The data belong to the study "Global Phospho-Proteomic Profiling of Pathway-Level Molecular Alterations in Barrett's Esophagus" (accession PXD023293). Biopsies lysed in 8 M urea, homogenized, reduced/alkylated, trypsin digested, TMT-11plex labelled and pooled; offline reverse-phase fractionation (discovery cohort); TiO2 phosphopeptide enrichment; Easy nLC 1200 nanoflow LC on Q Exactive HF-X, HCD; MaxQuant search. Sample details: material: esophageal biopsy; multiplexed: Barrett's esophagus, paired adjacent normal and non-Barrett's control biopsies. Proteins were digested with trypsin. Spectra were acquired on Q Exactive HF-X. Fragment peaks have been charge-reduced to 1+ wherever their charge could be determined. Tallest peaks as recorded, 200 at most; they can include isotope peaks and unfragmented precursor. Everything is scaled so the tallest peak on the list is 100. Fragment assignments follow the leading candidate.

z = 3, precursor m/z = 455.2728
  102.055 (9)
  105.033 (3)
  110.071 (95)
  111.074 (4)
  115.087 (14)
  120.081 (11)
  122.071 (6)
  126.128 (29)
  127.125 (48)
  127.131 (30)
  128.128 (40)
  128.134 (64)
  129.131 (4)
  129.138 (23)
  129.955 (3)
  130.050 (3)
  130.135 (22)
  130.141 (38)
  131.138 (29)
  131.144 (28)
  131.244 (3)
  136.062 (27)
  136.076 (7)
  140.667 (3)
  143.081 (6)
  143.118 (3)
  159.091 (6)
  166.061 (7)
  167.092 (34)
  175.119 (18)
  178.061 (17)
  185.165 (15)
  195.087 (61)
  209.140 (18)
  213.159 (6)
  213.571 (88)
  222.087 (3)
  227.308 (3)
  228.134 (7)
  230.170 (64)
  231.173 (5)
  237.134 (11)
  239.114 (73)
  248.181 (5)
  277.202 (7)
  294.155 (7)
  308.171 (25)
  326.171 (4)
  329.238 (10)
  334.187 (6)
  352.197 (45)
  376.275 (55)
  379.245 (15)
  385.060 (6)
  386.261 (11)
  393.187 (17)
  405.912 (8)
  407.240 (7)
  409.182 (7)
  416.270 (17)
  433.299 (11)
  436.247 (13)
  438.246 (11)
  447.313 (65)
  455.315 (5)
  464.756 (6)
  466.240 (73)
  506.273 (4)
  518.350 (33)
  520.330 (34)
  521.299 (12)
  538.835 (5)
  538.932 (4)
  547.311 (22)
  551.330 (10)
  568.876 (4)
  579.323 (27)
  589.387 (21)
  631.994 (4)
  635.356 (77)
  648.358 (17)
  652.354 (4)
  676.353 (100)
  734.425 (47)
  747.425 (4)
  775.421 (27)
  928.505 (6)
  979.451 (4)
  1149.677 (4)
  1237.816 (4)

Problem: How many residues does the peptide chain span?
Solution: 9 amino acid residues.

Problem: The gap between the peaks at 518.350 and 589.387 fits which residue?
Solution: Taking the difference yields 71.037, in agreement with alanine (A), residue mass 71.037.

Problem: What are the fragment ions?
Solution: 376.275 is y1 | 447.313 is y2 | 518.350 is y3 | 589.387 is y4 | 329.238 is b1 | 416.270 is b2 | 547.311 is b3 | 676.353 is b4 | 775.421 is b5 | 648.358 is a4 | 747.425 is a5 | 102.055 is Imm-E | 230.170 is whole tag | 126.128 is tag reporter | 127.125 is tag reporter | 127.131 is tag reporter | 128.128 is tag reporter | 128.134 is tag reporter | 129.131 is tag reporter | 129.138 is tag reporter | 130.135 is tag reporter | 130.141 is tag reporter | 131.138 is tag reporter | 131.144 is tag reporter | 231.173 is whole tag 13C

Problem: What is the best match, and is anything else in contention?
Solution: (tmt)-VSMEVAAAK(tmt) [99%]

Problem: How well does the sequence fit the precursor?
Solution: Error +1.4 ppm vs. calculated m/z 455.2722.

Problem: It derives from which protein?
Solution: 1-acyl-sn-glycerol-3-phosphate acyltransferase gamma (AGPAT3, Q9NRZ7), residues 187 to 195.

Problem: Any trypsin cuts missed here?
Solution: No site was missed.

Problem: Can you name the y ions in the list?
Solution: y1, y2, y3 and y4.